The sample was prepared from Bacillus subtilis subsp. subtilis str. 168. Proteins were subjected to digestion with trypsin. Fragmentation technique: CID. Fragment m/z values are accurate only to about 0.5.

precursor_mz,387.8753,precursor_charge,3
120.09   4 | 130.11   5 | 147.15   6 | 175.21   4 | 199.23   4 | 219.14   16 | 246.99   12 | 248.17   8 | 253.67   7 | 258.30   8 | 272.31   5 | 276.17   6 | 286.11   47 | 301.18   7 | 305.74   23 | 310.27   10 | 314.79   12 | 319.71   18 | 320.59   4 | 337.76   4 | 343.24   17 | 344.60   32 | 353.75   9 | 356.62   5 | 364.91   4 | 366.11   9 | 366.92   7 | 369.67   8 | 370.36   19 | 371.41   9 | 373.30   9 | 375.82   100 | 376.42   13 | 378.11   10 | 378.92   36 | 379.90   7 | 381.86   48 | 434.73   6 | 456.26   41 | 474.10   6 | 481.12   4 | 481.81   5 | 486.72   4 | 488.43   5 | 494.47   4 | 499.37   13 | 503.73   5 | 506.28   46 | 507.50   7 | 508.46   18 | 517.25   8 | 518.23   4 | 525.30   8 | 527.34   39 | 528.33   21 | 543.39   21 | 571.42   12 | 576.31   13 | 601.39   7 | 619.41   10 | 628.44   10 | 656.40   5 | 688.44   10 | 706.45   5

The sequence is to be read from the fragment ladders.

Charge 3+ and m/z 387.8753 put the neutral mass of the precursor at 1160.604 Da.

From a start of water plus a proton (19.018), the y ions read from the C-terminal end:
y1 147.15: +128.13 = K/Q
y2 276.17: +129.02 = E
y4 506.28: +230.11 = a gap that fits D + D, or E + T, or M + V (order open)
y5 619.41: +113.13 = L/I
y6 706.45: +87.04 = S
Remaining mass between the last y ion and MH+: 455.16 = residues left unassigned

b series | from N-terminus | start H+ (1.007):
b2 286.11: +285.10 = a gap that fits E + R, or V + W (order open)
b3 343.24: +57.13 = G
b4 456.26: +113.02 = L/I
b5 543.39: +87.13 = S
b6 656.40: +113.01 = L/I

Sequence with mass gaps: (285.10 Da)GLSL(230.11 Da)E(K/Q). Read L as L or I.

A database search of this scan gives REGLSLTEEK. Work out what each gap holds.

RE weighs 285.144, for the gap of 285.10.
TE weighs 230.090, for the gap of 230.11.
Peptide mass: 1160.604 Da (calculated).

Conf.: very strong
Assigned peaks: y1 147.15, y2 276.17, y4 506.28, y5 619.41, y5 2+ 310.27, y6 706.45, y6 2+ 353.75, b2 286.11, b3 343.24, b4 456.26, b5 543.39, b5 2+ 272.31, b6 656.40, b9 2+ 508.46, y1-NH3 130.11, y5-H2O 601.39, y6-H2O 688.44, b5-H2O 525.30, b6-H2O 2+ 319.71, b7-H2O 2+ 370.36, b9-H2O 2+ 499.37, p-H2O 3+ 381.86